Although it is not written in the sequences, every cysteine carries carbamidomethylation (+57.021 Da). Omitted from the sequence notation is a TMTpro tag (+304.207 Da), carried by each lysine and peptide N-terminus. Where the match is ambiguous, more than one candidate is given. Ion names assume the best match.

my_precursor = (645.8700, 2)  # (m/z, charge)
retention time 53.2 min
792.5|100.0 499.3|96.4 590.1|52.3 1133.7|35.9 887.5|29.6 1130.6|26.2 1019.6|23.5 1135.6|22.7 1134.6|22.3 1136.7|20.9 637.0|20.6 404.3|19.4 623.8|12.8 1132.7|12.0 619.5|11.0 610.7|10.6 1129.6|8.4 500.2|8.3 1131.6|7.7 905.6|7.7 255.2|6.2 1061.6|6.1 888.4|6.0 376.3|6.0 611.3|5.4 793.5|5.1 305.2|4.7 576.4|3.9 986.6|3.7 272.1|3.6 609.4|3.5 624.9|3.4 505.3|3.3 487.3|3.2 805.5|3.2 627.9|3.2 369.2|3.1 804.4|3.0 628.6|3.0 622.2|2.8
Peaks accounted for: 272.1 -> y2, 499.3 -> y4, 887.5 -> y8, 404.3 -> b1, 505.3 -> b2, 576.4 -> b3, 792.5 -> b5, 905.6 -> b6, 1019.6 -> b7, 255.2 -> y2-NH3, 369.2 -> y3-NH3, 487.3 -> b2-H2O, 376.3 -> a1, 637.0 -> prec-H2O(2+), 500.2 -> y4 M+1, 793.5 -> b5 M+1, 888.4 -> y8 M+1
Rank 1: VTATDLNPR
Match probability: 99%
Chemical formula: C49[13C]7H96N14[15N]2O18 | Precursor mass error: -0.7 ppm | Intensity explained: 55% | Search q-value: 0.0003 | Neutral mass: 1289.725 Da

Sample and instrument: Origin (species): Streptomyces formicae. The sample: material: whole-cell biomass; medium: SFM agar; time: 5 days growth. Protease for the digest: trypsin. MS instrument: Orbitrap Eclipse | fragmentation: CID. Fragments were measured at unit resolution, so match them within 0.5 m/z.